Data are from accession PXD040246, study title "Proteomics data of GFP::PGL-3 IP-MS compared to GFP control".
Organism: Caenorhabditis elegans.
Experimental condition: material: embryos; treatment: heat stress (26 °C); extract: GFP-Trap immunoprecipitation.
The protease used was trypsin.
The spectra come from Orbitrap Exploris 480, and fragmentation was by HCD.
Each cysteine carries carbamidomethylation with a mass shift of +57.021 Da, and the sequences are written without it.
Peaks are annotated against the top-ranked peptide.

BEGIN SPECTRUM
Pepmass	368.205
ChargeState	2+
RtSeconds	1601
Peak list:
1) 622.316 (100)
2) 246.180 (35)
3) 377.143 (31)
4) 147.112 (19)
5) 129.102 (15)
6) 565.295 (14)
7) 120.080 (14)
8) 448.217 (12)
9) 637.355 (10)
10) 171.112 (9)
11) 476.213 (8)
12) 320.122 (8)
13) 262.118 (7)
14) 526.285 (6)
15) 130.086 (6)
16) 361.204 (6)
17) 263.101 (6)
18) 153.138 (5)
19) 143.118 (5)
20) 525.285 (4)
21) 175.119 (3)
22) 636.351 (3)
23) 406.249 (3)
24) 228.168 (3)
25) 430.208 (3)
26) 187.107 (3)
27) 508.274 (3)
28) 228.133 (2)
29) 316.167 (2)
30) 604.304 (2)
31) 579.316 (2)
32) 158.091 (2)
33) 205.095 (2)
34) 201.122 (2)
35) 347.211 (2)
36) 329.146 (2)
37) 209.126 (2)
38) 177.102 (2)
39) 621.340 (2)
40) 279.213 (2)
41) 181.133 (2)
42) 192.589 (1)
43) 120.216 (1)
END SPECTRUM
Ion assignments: 147.11 (y1 +K) | 246.18 (y2 +V) | 361.20 (y3 +D) | 508.27 (y4 +F) | 565.30 (y5 +G) | 622.32 (y6 +G) | 171.11 (b2 +IG) | 228.13 (b3 +G) | 129.10 (y1-H2O) | 130.09 (y1-NH3) | 228.17 (y2-H2O) | 604.30 (y6-H2O) | 143.12 (a2) | 177.10 (internal GF-CO) | 205.10 (internal GF) | 262.12 (internal GGF) | 263.10 (internal FD) | 320.12 (internal GFD) | 377.14 (internal GGFD) | 120.08 (Imm-F)
Proposed peptide: IGGFDVK (0.99)
Modified residues: none
Intensity explained: 78%
Bonds covered: 6 of 6
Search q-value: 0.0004
Measured neutral mass: 734.395 Da